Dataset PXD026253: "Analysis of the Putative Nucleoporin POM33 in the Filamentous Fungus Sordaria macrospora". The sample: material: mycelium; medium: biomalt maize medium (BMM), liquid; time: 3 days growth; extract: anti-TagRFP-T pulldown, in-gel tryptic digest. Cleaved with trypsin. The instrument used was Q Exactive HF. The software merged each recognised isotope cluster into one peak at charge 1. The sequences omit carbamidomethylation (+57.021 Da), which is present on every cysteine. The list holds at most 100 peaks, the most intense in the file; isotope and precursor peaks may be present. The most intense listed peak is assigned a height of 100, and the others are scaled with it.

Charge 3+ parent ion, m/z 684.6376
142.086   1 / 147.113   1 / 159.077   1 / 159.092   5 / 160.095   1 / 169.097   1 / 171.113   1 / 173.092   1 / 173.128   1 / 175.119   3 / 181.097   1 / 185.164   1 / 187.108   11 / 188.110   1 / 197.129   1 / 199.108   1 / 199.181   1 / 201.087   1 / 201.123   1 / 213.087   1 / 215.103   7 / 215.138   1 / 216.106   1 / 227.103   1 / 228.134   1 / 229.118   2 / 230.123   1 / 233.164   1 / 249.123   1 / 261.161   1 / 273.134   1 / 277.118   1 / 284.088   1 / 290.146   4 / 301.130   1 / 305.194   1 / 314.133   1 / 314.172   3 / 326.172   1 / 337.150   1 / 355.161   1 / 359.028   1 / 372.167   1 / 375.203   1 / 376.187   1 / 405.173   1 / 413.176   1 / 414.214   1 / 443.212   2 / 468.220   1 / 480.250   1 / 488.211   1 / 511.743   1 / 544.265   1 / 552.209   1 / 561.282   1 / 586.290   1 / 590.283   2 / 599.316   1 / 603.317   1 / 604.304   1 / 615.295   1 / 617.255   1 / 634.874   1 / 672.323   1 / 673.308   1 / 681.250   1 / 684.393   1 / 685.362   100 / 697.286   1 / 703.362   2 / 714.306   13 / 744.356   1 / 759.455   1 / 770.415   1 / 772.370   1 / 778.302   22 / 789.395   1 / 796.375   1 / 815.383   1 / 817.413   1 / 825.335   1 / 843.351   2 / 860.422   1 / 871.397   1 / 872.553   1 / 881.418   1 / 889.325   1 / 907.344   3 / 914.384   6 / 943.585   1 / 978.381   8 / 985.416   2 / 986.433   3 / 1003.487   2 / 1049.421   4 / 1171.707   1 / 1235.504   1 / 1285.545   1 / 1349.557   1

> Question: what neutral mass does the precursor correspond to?
Subtract 1.00728 from the m/z and multiply the result by 3: 2050.891 Da.

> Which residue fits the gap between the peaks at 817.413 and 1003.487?
The match is tryptophan (W): gap 186.074, residue mass 186.079.

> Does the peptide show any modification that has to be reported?
Affirmative: oxidation on M14.

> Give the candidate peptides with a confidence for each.
DVVEFLNWAAEPEM(+15.99)DDR (confident)

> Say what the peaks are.
  778.302 y6+
  714.306 y6-CH4SO+
  187.108 a2+
  978.381 y8+
  215.103 b2+
  914.384 y8-CH4SO+
  159.092 imm(W)
  290.146 y2+
  1049.421 y9+
  907.344 y7+
  175.119 y1+
  314.172 b3+
  443.212 b4+
  229.118 VE internal
  843.351 y7-CH4SO+
  590.283 b5+
  703.362 b6+
  1003.487 b8+
  985.416 y9-CH4SO+
  681.250 y5+
  552.209 y4+
  301.130 NW internal
  376.187 VEF internal
  201.123 VE-CO internal
  1235.504 y10+
  199.108 EP-CO internal
  201.087 AE internal
  375.203 FLN internal
  227.103 EP internal
  617.255 y5-CH4SO+
  228.134 LN internal
  488.211 y4-CH4SO+
  188.110 a2+ isotope
  405.173 y3+
  372.167 NWA internal
  277.118 EF internal
  817.413 b7+
  273.134 NW-CO internal
  233.164 FL-CO internal
  414.214 LNW internal
  889.325 y7-H2O+
  160.095 imm(W) isotope
  249.123 EF-CO internal
  261.161 FL internal
  561.282 FLNW internal
  1349.557 y11+
  216.106 b2+ isotope
  230.123 VE internal isotope
  173.092 AE-CO internal
  1285.545 y11-CH4SO+

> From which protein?
quinol--cytochrome-c reductase (SMACR_08476, A0A8S8ZGR1), residues 259 to 275.

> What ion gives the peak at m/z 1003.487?
m/z 1003.487: b8+, the first 8 residues (DVVEFLNW), charge 1+.

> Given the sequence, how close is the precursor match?
By calculation the m/z is 684.6387, which means an error of -1.6 ppm.